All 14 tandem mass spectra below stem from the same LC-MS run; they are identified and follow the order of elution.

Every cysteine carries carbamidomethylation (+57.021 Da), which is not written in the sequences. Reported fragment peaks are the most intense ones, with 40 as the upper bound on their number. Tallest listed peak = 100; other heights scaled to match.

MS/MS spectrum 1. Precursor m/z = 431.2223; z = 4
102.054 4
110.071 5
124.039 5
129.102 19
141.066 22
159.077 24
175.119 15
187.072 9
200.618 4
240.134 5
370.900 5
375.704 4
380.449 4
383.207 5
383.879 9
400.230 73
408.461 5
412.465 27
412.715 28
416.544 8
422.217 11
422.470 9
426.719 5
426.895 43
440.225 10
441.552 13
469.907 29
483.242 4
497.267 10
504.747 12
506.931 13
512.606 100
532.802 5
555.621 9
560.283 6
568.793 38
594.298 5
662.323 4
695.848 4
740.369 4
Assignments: y1 +R = 175.119, y3 +PQ = 400.230, y3(2+) = 200.618, y6 +PQD = 740.369, y8(2+) +PR = 497.267, y9(3+) +R = 383.879, y10(3+) +E = 426.895, y11(3+) +E = 469.907, y12(3+) +K = 512.606, y13(3+) +E = 555.621, b2 +GE = 187.072, b11(3+) = 441.552, y3-NH3 = 383.207, y7-NH3(2+) = 440.225, y11-NH3(2+) = 695.848, b8-NH3(2+) = 483.242, a2 = 159.077, precursor-H2O(4+) = 426.719, internal-PRPQD = 594.298, imm E = 102.054
Candidate: GEKEERPRPQDPQR
Confidence: very high
Mods: none
Order not shown by the fragments: P7-R8, P9-D11, P12-Q13

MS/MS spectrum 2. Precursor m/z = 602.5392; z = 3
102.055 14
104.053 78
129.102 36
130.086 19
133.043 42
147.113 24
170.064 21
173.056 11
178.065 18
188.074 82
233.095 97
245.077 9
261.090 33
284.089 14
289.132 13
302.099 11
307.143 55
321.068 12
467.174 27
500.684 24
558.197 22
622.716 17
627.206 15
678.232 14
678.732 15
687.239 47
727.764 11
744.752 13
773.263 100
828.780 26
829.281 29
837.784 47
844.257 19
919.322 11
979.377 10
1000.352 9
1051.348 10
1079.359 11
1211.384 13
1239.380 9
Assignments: y1 +K = 147.113, y2 +C = 307.143, y3 +C = 467.174, y4 +C = 627.206, y6 +GC = 844.257, y7 +R = 1000.352, y7(2+) = 500.684, y8(2+) +D = 558.197, y9(2+) +E = 622.716, y10(2+) +E = 687.239, y11(2+) +D = 744.752, y12(2+) +G = 773.263, y13(2+) +E = 837.784, b2 +ME = 261.090, y1-H2O = 129.102, y1-NH3 = 130.086, y2-H2O = 289.132, y10-H2O(2+) = 678.232, y10-NH3(2+) = 678.732, y13-H2O(2+) = 828.780, a2 = 233.095, internal-GD = 173.056, internal-DE = 245.077, internal-EGD-H2O = 284.089, internal-EGD = 302.099, internal-CC = 321.068, imm E = 102.055, imm M = 104.053, imm C(cam) = 133.043, y13-H2O(2+)+i = 829.281
Candidate: MEGDEEDRGCCCCK
Confidence: very high
Mods: only the fixed ones
Order not shown by the fragments: G9-C10

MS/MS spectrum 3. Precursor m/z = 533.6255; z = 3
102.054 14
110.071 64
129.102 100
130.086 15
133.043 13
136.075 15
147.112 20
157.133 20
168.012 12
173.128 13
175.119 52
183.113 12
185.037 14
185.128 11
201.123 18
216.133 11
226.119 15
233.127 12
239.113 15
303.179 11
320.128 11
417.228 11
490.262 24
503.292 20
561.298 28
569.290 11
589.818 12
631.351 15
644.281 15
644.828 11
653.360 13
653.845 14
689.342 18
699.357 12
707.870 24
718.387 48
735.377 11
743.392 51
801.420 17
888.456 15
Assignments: y1 +R = 175.119, y4 +SID = 490.262, y5 +A = 561.298, y12(2+) = 707.870, y13(2+) +A = 743.392, b2 +LA = 185.128, y12-NH3(2+) = 699.357, b11-H2O(2+) = 589.818, a2 = 157.133, imm E = 102.054
Candidate: LASRPQKEQASIDR
Confidence: high
Mods: none
Order not shown by the fragments: S3-Q9, S11-D13

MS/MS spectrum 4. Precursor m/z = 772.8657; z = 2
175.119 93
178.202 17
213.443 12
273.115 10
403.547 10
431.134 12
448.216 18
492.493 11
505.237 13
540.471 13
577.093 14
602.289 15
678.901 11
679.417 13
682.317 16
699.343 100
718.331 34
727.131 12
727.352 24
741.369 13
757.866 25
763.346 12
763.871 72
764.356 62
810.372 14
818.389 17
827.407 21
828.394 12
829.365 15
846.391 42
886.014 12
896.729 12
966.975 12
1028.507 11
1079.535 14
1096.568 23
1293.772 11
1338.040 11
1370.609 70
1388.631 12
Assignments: y1 +R = 175.119, y4 +SQD = 505.237, y5 +P = 602.289, y6 +P = 699.343, y7 +Q = 827.407, b7 = 718.331, b8 +Q = 846.391, b13 = 1370.609, y6-NH3 = 682.317, y7-NH3 = 810.372, b5-H2O = 431.134, b8-NH3 = 829.365, a8 = 818.389, precursor-NH3(2+) = 764.356
Candidate: GGSSCLRQPPSQDR
Confidence: high
Mods: only the fixed ones
Order not shown by the fragments: G1-R7, S11-D13

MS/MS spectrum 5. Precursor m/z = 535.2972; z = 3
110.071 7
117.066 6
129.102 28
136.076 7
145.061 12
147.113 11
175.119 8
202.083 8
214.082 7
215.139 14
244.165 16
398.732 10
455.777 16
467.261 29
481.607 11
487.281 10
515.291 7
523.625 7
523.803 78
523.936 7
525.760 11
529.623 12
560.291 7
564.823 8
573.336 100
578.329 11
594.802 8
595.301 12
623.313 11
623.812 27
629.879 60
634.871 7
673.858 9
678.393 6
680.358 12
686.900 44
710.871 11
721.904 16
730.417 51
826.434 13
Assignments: y1 +R = 175.119, y6(2+) = 398.732, y7(2+) +H = 467.261, y8(2+) +L = 523.803, y9(2+) +V = 573.336, y10(2+) +L = 629.879, y11(2+) +N = 686.900, y12(2+) +S = 730.417, y12(3+) = 487.281, b2 +GS = 145.061, y8-NH3(2+) = 515.291, y9-NH3(2+) = 564.823, y11-NH3(2+) = 678.393, y12-NH3(2+) = 721.904, b3-H2O = 214.082, a2 = 117.066, precursor-NH3(3+) = 529.623, internal-SN = 202.083, imm H = 110.071
Candidate: GSSNLVLHQRIHSR
Confidence: very high
Mods: none
Order not shown by the fragments: G1-S2, Q9-S13

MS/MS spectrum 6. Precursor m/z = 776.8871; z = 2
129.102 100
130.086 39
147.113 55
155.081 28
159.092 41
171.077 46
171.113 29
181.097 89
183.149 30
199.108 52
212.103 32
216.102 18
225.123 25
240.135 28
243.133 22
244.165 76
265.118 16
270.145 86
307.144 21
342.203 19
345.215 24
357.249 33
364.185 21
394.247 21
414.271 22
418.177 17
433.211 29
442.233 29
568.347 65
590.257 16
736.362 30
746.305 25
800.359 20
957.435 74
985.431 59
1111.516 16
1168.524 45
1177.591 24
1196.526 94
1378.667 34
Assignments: y1 +K = 147.113, y3 +PL = 357.249, y4 +G = 414.271, y6 +PG = 568.347, b5 = 746.305, b8 +PAA = 985.431, b11 +PGG = 1196.526, y1-H2O = 129.102, y1-NH3 = 130.086, b11-NH3(2+) = 590.257, a8 = 957.435, internal-PGG = 212.103, internal-PAA = 240.135, imm W = 159.092
Candidate: WECNRPAAPGGPLK
Confidence: high
Mods: only the fixed ones
Order not shown by the fragments: W1-R5, P6-A8, P9-G10, P12-L13

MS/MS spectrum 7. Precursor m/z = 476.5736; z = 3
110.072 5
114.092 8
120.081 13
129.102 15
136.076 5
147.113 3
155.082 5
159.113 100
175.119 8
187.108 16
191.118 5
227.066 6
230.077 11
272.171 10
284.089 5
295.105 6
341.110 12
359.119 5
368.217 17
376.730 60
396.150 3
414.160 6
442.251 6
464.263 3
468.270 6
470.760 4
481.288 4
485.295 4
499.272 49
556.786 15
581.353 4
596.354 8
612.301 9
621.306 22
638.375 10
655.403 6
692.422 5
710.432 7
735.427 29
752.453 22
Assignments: y1 +R = 175.119, y2 +P = 272.171, y4 +GR = 485.295, y6 +GL = 655.403, y7 +P = 752.453, y7(2+) = 376.730, y8(2+) +M = 442.251, y9(2+) +G = 470.760, y10(2+) +G = 499.272, y11(2+) +D = 556.786, y12(2+) +E = 621.306, b2 +SV = 187.108, y4-NH3 = 468.270, y5-NH3 = 581.353, y6-NH3 = 638.375, y7-NH3 = 735.427, y7-NH3(2+) = 368.217, y12-H2O(2+) = 612.301, a2 = 159.113, internal-PG = 155.082, internal-DGG = 230.077, internal-EDGG = 359.119, internal-PGLGR = 481.288
Candidate: SVEDGGMPGLGRPR
Confidence: very high
Mods: none
Order not shown by the fragments: S1-V2, G9-L10, G11-R12

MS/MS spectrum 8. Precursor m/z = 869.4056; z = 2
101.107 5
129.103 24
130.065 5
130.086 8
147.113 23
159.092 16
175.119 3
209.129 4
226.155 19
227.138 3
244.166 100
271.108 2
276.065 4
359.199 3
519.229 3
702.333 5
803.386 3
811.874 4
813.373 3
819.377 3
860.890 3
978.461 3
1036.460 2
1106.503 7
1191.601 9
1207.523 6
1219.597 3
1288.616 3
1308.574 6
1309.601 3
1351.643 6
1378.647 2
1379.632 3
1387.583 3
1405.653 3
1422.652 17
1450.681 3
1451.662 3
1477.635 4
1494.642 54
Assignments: y1 +K = 147.113, y2 +P = 244.166, y3 +D = 359.199, y4 +C = 519.229, y8 = 1036.460, y12 = 1450.681, b6 = 702.333, b8 +EF = 978.461, b9 +Q = 1106.503, b10 +L = 1219.597, b11 +C = 1379.632, b12 +D = 1494.642, y1-H2O = 129.103, y1-NH3 = 130.086, y2-H2O = 226.155, y2-NH3 = 227.138, b7-H2O = 813.373, b12-NH3 = 1477.635, a10 = 1191.601, precursor-NH3(2+) = 860.890, internal-CD = 276.065, imm K = 101.107, imm W = 159.092
Candidate: WTGNSREFQLCDPK
Confidence: very high
Mods: only the fixed ones
Order not shown by the fragments: W1-T2, G3-R6, E7-F8

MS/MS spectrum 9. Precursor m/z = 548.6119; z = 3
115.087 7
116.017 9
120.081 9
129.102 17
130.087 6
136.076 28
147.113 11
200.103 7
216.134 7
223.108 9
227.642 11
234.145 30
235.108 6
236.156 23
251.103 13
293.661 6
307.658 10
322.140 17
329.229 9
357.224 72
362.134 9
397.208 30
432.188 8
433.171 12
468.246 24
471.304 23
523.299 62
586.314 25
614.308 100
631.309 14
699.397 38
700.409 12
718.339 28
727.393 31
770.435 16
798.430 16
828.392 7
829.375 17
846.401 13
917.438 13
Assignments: y1 +K = 147.113, y2 +S = 234.145, y3 +Y = 397.208, y4 +A = 468.246, y5 +Y = 631.309, y6 +S = 718.339, y7 +Q = 846.401, y8 +A = 917.438, b3 +RSL = 357.224, b4(2+) +P = 227.642, b5 +C = 614.308, b5(2+) = 307.658, b6 +L = 727.393, b7 +A = 798.430, y1-H2O = 129.102, y1-NH3 = 130.087, y2-H2O = 216.134, y7-H2O = 828.392, y7-NH3 = 829.375, a3 = 329.229, a5 = 586.314, a6 = 699.397, a7 = 770.435, internal-AQ = 200.103, internal-SY-CO = 223.108, internal-YA = 235.108, internal-SY = 251.103, internal-SYA = 322.140, imm Y = 136.076
Candidate: RSLPCLAQSYAYSK
Confidence: very high
Mods: only the fixed ones
Order not shown by the fragments: R1-L3

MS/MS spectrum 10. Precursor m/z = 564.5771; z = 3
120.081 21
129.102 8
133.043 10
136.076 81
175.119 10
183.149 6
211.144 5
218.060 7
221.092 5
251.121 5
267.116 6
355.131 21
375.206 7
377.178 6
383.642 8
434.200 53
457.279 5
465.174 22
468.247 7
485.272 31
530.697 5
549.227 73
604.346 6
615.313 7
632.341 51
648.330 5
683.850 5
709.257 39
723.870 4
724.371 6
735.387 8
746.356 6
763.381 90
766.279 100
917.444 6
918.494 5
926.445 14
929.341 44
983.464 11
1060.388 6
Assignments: y1 +R = 175.119, y3 +SD = 377.178, y4 +G = 434.200, y5 +D = 549.227, y6 +C = 709.257, y6(2+) = 355.131, y7 +G = 766.279, y7(2+) = 383.642, y8 +Y = 929.341, y8(2+) = 465.174, y9 +M = 1060.388, y9(2+) = 530.697, b4 = 485.272, b5 +F = 632.341, b6 +M = 763.381, b7 +Y = 926.445, b8 +G = 983.464, b4-NH3 = 468.247, b5-NH3 = 615.313, b6-NH3 = 746.356, a4 = 457.279, a5 = 604.346, a6 = 735.387, internal-GC = 218.060, internal-YG = 221.092, internal-NIF = 375.206, imm F = 120.081, imm C(cam) = 133.043, imm Y = 136.076
Candidate: KENIFMYGCDGSDR
Confidence: very high
Mods: only the fixed ones
Order not shown by the fragments: K1-I4, S12-D13

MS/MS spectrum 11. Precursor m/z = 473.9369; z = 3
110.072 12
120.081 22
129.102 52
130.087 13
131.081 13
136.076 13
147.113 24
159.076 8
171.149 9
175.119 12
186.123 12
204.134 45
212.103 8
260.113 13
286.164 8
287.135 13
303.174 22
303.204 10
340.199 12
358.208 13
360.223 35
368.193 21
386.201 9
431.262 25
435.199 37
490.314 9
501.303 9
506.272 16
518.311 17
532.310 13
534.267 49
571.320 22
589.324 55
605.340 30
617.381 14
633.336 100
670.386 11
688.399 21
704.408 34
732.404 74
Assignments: y1 +K = 147.113, y2 +G = 204.134, y3 +V = 303.204, y4 +G = 360.223, y5 +A = 431.262, y6 +T = 532.310, y7 +G = 589.324, y8 +V = 688.399, b3 +DYR = 435.199, b4 +V = 534.267, b5 +V = 633.336, b6 +V = 732.404, y1-H2O = 129.102, y1-NH3 = 130.087, y2-H2O = 186.123, y7-H2O = 571.320, y7-H2O(2+) = 286.164, y8-H2O = 670.386, a4 = 506.272, a5 = 605.340, a6 = 704.408, internal-GT-CO = 131.081, internal-GT = 159.076, internal-GTAG = 287.135, internal-YRVV = 518.311, imm Y = 136.076
Candidate: DYRVVVVGTAGVGK
Confidence: very high
Mods: none
Order not shown by the fragments: D1-R3

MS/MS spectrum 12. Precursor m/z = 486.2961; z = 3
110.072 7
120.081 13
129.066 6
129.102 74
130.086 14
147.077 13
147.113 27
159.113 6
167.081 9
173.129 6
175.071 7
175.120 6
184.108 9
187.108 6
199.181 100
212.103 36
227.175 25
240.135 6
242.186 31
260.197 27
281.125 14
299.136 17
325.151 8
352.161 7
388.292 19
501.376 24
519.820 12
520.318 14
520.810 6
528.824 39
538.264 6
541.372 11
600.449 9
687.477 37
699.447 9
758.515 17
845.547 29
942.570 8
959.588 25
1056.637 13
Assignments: y1 +K = 147.113, y2 +I = 260.197, y3 +K = 388.292, y4 +L = 501.376, y5 +V = 600.449, y6 +S = 687.477, y7 +A = 758.515, y8 +S = 845.547, y9 +N = 959.588, y10 +P = 1056.637, y10(2+) = 528.824, b2 +LL = 227.175, y1-H2O = 129.102, y1-NH3 = 130.086, y2-H2O = 242.186, y9-NH3 = 942.570, y10-H2O(2+) = 519.820, a2 = 199.181, internal-SS-CO = 147.077, internal-SV-CO = 159.113, internal-SS = 175.071, internal-PN-CO = 184.108, internal-SV = 187.108, internal-PN = 212.103, internal-SPN-H2O = 281.125, internal-SPN = 299.136, y10-H2O(2+)+i = 520.318
Candidate: LLSSPNSASVLKIK
Confidence: very high
Mods: none
Order not shown by the fragments: none

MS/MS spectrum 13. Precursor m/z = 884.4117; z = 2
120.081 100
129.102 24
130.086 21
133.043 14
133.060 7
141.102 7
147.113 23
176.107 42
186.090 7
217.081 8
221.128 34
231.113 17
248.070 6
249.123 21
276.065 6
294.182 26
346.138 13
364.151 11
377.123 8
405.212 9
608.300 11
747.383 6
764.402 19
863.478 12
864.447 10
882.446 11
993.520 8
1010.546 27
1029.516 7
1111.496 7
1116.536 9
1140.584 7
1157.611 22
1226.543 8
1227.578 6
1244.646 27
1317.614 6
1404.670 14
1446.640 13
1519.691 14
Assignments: y1 +K = 147.113, y2 +F = 294.182, y5 +GQE = 608.300, y6 +R = 764.402, y7 +V = 863.478, y8 +F = 1010.546, y9 +F = 1157.611, y10 +S = 1244.646, y11 +C = 1404.670, y12 +D = 1519.691, b2 +FT = 249.123, b3 +D = 364.151, y1-H2O = 129.102, y1-NH3 = 130.086, y3-H2O = 405.212, y6-NH3 = 747.383, y8-NH3 = 993.520, y9-NH3 = 1140.584, b2-H2O = 231.113, b3-H2O = 346.138, a2 = 221.128, internal-TD = 217.081, internal-CS = 248.070, internal-DC = 276.065, imm F = 120.081, imm C(cam) = 133.043
Candidate: FTDCSFFVRGQEFK
Confidence: very high
Mods: only the fixed ones
Order not shown by the fragments: F1-T2, G10-E12

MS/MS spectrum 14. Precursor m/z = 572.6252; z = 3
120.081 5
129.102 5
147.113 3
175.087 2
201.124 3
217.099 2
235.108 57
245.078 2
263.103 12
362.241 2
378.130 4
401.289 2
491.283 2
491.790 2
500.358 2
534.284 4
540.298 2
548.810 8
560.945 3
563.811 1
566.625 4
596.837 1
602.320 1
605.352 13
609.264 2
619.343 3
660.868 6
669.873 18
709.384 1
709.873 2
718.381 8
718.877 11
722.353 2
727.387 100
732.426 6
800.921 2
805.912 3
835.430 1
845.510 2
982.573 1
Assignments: y1 +K = 147.113, y3 +SK = 362.241, y4 +E = 491.283, y5 +Q = 619.343, y6 +L = 732.426, y7 +I = 845.510, y8 +H = 982.573, y8(2+) = 491.790, y9(2+) +N = 548.810, y10(2+) +L = 605.352, y11(2+) +E = 669.873, y12(2+) +D = 727.387, y13(2+) +F = 800.921, y13(3+) = 534.284, b2 +DF = 263.103, b3 +D = 378.130, y1-H2O = 129.102, y5-NH3 = 602.320, y9-NH3(2+) = 540.298, y10-NH3(2+) = 596.837, y11-H2O(2+) = 660.868, y12-H2O(2+) = 718.381, y12-NH3(2+) = 718.877, a2 = 235.108, precursor-H2O(3+) = 566.625, internal-DE = 245.078, imm F = 120.081
Candidate: DFDELNHILQESKK
Confidence: very high
Mods: none
Order not shown by the fragments: S12-K13

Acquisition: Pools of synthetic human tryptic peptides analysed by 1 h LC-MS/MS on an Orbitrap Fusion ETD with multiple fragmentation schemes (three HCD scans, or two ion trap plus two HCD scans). Recorded for this sample: run type: standard. Fragment ions were generated by HCD. The sample consists of synthetic peptides.